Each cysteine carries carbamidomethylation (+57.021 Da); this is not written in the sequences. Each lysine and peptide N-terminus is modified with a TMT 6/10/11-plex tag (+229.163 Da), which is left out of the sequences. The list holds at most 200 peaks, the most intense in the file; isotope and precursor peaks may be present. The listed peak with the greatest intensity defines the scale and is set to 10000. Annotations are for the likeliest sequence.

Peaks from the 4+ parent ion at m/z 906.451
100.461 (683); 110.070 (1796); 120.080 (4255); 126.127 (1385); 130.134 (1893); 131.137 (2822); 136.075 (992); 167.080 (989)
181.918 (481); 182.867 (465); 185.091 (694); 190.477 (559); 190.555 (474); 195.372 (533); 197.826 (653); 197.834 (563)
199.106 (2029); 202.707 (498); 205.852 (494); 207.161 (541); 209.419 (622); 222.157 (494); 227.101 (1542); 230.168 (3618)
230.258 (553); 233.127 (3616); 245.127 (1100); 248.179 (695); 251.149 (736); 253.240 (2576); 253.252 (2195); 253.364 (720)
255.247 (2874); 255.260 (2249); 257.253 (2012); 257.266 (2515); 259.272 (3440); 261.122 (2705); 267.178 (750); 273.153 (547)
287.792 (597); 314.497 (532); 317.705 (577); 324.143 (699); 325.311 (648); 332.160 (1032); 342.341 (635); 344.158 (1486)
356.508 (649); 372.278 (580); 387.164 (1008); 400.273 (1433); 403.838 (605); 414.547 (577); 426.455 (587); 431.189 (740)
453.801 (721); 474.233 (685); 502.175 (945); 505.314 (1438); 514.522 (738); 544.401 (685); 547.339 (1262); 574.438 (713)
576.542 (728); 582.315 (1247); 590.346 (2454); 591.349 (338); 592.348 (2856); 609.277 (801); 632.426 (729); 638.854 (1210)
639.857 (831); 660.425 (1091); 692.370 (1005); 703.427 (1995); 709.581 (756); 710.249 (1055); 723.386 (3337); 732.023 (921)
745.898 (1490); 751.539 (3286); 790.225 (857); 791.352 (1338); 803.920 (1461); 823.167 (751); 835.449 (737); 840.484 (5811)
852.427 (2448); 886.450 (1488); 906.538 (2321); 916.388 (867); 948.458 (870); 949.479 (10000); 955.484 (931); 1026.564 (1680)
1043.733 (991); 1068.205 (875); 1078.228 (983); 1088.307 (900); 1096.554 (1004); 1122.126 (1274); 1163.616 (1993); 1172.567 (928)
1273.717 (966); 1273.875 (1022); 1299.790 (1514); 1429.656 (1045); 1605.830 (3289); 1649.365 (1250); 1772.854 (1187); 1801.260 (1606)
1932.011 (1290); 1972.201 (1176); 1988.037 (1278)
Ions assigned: 505.314 [y2 +EK] | 592.348 [y3 +S] | 723.386 [y4 +M] | 852.427 [y5 +E] | 949.479 [y6 +P] | 1096.554 [y7 +F] | 590.346 [b3 +FNV] | 703.427 [b4 +L] | 840.484 [b5 +H] | 1026.564 [b6 +W] | 1163.616 [b7 +H] | 582.315 [b7++] | 638.854 [b8++ +I] | 745.898 [b10++ +VD] | 1605.830 [b11 +D] | 886.450 [b13-H2O++] | 332.160 [int(PSF)] | 110.070 [immonium H] | 120.080 [immonium F] | 136.075 [immonium Y] | 230.168 [cleaved tag] | 126.127 [reporter] | 130.134 [reporter] | 131.137 [reporter] | 591.349 [b3 M+1]
Plausible peptides:
1) FNVLHWHIVDDPSFPYTSAAFPEMSEK, near certain, 99%
PTMs: only the fixed ones
Formula: C164[13C]8H246N36[15N]2O46S
Cleavages seen: 14 of 26
Measured neutral mass: 3621.775 Da
Order taken from the database: F1-V3, V9-D10, P12-A20, E26-K27

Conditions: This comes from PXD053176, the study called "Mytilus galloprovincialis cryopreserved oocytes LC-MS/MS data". Sample from Mytilus galloprovincialis. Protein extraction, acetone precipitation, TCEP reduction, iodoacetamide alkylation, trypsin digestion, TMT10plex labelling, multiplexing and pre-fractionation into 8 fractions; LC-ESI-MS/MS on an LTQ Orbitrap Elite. Sample conditions: material: oocytes; multiplexed conditions: seawater control, DMSO 1.5 M, ethylene glycol 1.5 M, each cryoprotectant with flash freezing or monitored slow freezing; fraction: 7. enzyme=trypsin. Measured on LTQ Orbitrap Elite.